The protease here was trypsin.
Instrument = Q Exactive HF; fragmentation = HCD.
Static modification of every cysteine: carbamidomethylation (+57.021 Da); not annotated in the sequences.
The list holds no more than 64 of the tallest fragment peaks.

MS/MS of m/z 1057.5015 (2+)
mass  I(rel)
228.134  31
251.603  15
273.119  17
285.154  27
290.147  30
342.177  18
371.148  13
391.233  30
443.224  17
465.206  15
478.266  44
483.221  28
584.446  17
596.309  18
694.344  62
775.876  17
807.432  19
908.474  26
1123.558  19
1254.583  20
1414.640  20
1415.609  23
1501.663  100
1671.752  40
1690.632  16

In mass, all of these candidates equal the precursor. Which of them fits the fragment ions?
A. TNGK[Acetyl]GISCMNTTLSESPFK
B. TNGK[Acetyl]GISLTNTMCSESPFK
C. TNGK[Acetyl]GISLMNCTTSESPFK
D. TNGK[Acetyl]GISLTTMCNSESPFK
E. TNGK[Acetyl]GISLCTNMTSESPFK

Answer: A (TNGK[Acetyl]GISCMNTTLSESPFK). Matched ions (b and y): 12 for A, 8 for B, 8 for C, 8 for D and 8 for E.

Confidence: confident
Peak assignments: internal GK[Acetyl] at 228.13; b3+ at 273.12; internal GK[Acetyl]G at 285.15; internal NGK[Acetyl] at 342.18; y3+ at 391.23; b4+ at 443.22; y4+ at 478.27; b5-NH3+ at 483.22; b6-NH3+ at 596.31; y6+ at 694.34; y7+ at 807.43; y8+ at 908.47; y10+ at 1123.56; y11+ at 1254.58; y12+ at 1414.64; y13+ at 1501.66; y15+ at 1671.75